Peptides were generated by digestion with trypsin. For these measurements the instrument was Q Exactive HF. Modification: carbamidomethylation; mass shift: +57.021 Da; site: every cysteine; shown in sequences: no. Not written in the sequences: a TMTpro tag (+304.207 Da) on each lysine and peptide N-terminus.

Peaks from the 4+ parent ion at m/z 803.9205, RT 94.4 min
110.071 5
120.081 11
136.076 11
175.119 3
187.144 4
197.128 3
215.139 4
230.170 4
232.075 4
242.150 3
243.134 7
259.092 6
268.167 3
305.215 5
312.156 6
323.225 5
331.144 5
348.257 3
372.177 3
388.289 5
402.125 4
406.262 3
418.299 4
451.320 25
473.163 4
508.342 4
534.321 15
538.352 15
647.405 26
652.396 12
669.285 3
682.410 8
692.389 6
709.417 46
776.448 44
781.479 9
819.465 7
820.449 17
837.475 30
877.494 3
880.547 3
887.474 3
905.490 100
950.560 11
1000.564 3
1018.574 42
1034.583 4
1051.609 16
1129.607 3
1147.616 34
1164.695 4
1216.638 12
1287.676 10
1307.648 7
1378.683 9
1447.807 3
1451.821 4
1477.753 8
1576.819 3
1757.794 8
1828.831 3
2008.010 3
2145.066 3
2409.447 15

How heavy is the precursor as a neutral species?
Evaluating 4 × (m/z − 1.00728) gives 3211.653 Da.

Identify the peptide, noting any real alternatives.
TQLEELECAVVNDGDALTIQGNSK [confident]

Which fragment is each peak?
  187.144 int(LT-CO)
  197.128 int(LT-H2O)
  215.139 int(LT)
  232.075 int(CA)
  242.150 int(QL)
  243.134 int(LE)
  259.092 int(EE)
  305.215 tag ion
  331.144 int(CAV)
  372.177 int(LEE)
  402.125 int(NDGD)
  406.262 b1
  451.320 y1
  534.321 b2
  538.352 y2
  647.405 b3
  652.396 y3
  692.389 y4-NH3
  709.417 y4
  776.448 b4
  819.465 y5-H2O
  820.449 y5-NH3
  837.475 y5
  877.494 a5
  887.474 b5-H2O
  905.490 b5
  950.560 y6
  1000.564 b6-H2O
  1018.574 b6
  1034.583 y7-NH3
  1051.609 y7
  1129.607 b7-H2O
  1147.616 b7
  1164.695 y8
  1307.648 b8
  1378.683 b9
  1477.753 b10
  1576.819 b11

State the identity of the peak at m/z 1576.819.
What appears at m/z 1576.819 is b11, namely the first 11 residues (TQLEELECAVV), charge 1+.

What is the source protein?
Aftiphilin (Aftph, A0A8I5ZX25), residues 244 to 267; number of other genes with the same peptide: 1.

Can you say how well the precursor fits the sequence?
The theoretical m/z is 803.9205, which gives an error of 0.0 ppm.